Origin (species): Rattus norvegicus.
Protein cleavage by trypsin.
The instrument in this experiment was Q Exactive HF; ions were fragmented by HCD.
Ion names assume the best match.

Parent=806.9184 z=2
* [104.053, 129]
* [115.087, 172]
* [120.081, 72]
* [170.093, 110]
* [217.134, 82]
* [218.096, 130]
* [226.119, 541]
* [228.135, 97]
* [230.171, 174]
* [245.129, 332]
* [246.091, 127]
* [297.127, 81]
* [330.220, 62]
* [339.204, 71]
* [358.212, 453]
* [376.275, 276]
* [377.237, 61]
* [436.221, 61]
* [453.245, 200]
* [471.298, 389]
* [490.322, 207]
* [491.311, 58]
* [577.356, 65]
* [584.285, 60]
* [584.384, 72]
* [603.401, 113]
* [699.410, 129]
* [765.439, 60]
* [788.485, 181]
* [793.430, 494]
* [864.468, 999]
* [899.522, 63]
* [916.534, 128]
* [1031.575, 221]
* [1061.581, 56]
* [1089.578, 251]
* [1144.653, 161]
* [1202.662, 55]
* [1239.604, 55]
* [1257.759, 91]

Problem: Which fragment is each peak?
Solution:
y2 297.127
b1 377.237
b2 490.322
b3 577.356
b5 793.430
b6 864.468
b8 1089.578
b9 1202.662
a5 765.439
a8 1061.581
int PQI 339.204
int PQIN 453.245
int PQINM 584.285
Imm-M 104.053
Imm-F 120.081
whole tag 230.171

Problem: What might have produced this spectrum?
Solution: [TMT6plex]-FLSSEAPQINMF, probability 0.99

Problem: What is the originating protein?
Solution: Acyl-CoA synthetase family member 3 (Acsf3, D3ZUX7), residues 362 to 373.

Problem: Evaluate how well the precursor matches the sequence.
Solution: Taking 806.9158 as the calculated m/z, the error equals +3.3 ppm.